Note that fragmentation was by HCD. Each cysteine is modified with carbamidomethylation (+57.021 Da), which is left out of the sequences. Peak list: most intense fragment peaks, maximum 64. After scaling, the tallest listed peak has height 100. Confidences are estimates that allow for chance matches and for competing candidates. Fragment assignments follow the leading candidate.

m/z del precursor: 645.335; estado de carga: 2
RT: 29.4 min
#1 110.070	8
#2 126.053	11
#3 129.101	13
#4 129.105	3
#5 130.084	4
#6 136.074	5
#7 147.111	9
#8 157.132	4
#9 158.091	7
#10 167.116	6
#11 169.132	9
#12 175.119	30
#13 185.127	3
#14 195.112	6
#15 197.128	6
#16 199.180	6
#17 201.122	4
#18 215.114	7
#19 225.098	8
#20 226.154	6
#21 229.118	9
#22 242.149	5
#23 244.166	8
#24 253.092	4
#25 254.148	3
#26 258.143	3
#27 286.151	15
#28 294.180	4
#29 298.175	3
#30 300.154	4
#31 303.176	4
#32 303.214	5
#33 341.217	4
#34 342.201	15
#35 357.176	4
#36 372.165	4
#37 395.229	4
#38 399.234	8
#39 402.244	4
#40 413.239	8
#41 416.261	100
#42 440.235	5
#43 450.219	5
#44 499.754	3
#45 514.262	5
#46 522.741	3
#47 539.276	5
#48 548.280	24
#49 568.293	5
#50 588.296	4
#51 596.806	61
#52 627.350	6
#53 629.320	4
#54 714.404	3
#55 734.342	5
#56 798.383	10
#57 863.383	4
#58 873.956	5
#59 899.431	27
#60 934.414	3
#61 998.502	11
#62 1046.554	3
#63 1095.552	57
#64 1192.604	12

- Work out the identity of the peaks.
  175.12: y1 +R, 303.18: y3 +GA, 440.24: y4 +H, 568.29: y5 +Q, 798.38: y7 +TE, 899.43: y8 +T, 450.22: y8^2, 998.50: y9 +V, 499.75: y9^2, 1095.55: y10 +P, 548.28: y10^2, 1192.60: y11 +P, 596.81: y11^2, 195.11: b2 +PP, 158.09: y1-NH3, 286.15: y3-NH3, 539.28: y10-H2O^2, 588.30: y11-NH3^2, 167.12: a2, 169.13: internal PV-CO, 197.13: internal PV, 201.12: internal VT, 294.18: internal PPV, 298.18: internal PVT, 395.23: internal PPVT, 110.07: imm. H

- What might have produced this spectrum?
  PPPVTTEQHGAR, probability 0.99

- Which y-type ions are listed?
  y1, y3, y4, y5, y7, y8, y9, y10 and y11.